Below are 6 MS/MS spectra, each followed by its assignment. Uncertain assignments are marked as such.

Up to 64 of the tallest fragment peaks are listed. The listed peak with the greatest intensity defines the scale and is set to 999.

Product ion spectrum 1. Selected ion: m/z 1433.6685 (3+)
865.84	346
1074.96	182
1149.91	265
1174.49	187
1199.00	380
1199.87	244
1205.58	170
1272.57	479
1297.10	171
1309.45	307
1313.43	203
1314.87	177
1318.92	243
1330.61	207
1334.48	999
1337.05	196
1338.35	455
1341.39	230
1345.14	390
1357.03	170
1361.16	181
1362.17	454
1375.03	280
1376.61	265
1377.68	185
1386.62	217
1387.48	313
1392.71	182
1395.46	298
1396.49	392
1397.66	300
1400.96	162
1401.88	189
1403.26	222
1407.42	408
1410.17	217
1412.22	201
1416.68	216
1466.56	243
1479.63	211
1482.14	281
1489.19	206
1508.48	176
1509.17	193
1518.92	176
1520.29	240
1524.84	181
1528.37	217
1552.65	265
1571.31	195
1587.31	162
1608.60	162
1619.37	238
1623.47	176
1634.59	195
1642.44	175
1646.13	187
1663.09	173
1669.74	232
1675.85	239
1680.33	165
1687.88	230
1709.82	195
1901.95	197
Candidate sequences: no reliable match
Observed mass: 4297.984 Da

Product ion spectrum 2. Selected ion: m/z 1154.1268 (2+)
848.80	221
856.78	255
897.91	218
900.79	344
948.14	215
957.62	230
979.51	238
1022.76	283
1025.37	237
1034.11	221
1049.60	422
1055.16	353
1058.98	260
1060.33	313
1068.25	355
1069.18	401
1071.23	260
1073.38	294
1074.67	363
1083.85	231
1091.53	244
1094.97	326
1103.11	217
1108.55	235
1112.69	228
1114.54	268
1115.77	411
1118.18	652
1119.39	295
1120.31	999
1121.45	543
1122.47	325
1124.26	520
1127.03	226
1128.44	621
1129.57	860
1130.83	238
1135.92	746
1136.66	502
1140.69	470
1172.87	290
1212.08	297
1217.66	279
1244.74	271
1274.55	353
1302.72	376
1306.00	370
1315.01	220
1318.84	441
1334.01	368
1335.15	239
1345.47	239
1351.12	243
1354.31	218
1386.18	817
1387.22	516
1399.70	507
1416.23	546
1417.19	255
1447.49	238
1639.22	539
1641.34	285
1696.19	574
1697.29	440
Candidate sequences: no reliable match
Observed mass: 2306.239 Da

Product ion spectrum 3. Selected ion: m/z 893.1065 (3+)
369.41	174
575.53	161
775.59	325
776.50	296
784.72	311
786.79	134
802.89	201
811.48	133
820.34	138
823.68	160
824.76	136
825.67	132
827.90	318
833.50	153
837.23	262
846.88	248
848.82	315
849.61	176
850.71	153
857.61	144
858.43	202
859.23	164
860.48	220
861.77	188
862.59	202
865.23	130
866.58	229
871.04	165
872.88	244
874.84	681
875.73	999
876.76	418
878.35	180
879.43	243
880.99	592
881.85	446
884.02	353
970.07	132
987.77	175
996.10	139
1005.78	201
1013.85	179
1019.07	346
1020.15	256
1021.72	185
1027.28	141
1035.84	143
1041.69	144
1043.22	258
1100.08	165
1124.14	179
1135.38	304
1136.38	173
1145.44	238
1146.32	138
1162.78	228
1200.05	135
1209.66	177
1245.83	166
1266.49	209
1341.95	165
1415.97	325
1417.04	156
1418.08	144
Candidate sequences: none found
Observed mass: 2676.298 Da

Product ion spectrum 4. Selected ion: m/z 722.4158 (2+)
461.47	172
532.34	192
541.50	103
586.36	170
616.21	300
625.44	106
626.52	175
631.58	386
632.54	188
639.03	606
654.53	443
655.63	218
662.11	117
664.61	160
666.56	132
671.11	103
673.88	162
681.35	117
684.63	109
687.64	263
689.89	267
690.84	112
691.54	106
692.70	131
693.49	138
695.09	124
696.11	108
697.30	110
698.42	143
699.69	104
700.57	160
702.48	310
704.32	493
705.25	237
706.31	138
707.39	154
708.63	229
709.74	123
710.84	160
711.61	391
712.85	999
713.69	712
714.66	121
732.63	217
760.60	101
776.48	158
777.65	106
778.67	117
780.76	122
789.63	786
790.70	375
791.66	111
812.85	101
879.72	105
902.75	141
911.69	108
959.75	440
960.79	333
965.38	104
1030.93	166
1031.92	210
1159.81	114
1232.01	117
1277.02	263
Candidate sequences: unassigned
Observed mass: 1442.817 Da

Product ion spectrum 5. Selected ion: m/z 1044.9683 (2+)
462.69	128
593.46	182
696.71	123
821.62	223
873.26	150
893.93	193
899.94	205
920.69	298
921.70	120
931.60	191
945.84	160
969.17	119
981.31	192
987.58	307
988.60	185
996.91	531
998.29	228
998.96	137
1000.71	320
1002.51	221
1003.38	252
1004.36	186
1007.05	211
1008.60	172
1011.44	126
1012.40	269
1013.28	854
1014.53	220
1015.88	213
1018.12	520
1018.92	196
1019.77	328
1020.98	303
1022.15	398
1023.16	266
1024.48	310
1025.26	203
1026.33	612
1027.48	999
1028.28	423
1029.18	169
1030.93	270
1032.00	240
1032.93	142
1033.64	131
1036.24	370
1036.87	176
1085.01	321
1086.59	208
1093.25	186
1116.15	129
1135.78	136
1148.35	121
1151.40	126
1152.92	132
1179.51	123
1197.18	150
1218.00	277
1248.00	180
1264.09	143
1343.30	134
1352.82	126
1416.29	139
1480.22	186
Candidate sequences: no peptide assigned
Observed mass: 2087.922 Da

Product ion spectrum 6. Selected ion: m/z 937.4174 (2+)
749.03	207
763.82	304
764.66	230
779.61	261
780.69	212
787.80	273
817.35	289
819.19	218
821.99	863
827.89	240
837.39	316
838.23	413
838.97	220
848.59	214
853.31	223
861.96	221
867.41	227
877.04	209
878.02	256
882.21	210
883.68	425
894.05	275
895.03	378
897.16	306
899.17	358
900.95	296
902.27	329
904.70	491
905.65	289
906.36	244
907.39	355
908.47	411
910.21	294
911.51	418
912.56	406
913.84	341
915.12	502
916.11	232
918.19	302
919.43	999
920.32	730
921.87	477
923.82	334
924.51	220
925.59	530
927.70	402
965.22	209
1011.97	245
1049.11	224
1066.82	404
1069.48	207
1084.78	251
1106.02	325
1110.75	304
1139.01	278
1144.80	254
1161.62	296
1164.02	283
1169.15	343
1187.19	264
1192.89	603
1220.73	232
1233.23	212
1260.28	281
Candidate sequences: no confident match
Observed mass: 1872.820 Da

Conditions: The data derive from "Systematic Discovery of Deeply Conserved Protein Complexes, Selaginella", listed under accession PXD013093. Sample organism: Selaginella moellendorffii. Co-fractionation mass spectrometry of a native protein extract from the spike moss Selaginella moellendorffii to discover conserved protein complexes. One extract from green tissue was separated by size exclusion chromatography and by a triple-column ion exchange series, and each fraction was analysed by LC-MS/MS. Proteolysis: trypsin. The mass spectrometer used for acquisition was Orbitrap Fusion Lumos. Low-resolution MS/MS; allow 0.5 m/z on fragment masses.